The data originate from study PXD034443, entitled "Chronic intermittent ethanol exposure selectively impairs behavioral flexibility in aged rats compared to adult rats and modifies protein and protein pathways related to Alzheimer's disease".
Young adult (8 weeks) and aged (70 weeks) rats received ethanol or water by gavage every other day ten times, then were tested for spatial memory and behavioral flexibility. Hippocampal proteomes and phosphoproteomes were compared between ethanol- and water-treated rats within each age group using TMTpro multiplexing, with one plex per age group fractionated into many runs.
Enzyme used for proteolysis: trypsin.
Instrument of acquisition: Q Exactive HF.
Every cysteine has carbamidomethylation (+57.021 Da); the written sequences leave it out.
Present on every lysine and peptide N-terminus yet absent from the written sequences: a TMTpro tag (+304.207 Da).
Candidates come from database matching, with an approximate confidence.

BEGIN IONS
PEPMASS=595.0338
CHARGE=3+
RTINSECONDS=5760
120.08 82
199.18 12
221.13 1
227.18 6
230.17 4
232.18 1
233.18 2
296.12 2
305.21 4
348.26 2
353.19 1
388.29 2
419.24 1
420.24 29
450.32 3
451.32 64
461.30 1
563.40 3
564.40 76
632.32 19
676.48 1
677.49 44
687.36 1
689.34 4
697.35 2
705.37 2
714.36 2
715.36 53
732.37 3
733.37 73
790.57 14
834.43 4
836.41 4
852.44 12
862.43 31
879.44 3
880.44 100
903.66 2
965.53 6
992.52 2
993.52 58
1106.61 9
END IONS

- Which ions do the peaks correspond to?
  451.32 y1+; 564.40 y2+; 677.49 y3+; 790.57 y4+; 903.66 y5+; 420.24 b1+; 632.32 b3+; 733.37 b4+; 880.44 b5+; 993.52 b6+; 1106.61 b7+; 715.36 b4-H2O+; 862.43 b5-H2O+; 705.37 a4+; 852.44 a5+; 965.53 a6+; 199.18 int. LI-CO; 227.18 int. LI; 120.08 immonium F; 305.21 tag ion

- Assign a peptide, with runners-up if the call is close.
  DPDTFLIIIK, 0.99

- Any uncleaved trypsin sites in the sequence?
  Zero missed sites.

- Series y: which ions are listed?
  y1, y2, y3, y4 and y5.

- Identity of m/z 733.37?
  The annotation at m/z 733.37 is b4+, which stands for the first 4 residues (DPDT), charge 1+.